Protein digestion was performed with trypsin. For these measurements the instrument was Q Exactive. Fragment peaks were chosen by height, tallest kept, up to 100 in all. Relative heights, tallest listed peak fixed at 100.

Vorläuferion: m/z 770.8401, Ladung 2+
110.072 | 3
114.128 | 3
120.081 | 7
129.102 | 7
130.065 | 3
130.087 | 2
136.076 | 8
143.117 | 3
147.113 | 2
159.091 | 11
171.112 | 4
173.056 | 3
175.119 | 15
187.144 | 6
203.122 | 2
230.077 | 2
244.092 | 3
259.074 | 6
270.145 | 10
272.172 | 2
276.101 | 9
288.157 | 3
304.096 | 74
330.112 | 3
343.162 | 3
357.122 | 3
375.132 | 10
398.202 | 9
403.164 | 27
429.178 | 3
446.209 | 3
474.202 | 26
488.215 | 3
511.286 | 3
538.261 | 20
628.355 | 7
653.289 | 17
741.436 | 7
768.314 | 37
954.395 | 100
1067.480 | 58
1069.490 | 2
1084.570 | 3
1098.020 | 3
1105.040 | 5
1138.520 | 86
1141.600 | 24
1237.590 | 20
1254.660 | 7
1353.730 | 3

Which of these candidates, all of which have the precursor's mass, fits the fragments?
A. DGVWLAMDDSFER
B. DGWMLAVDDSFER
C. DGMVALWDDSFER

DGMVALWDDSFER, choice C. Count the b and y ions that match: 5 for A, 5 for B and 12 for C.

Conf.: very strong
Assigned peaks:
y1 +R 175.119
y4 +SFE 538.261
y5 +D 653.289
y6 +D 768.314
y7 +W 954.395
y8 +L 1067.480
y9 +A 1138.520
y10 +V 1237.590
b2 +DG 173.056
b3 +M 304.096
b4 +V 403.164
b5 +A 474.202
a3 276.101
a5 446.209
VA-CO internal 143.117
VA internal 171.112
imm(F) 120.081
imm(W) 159.091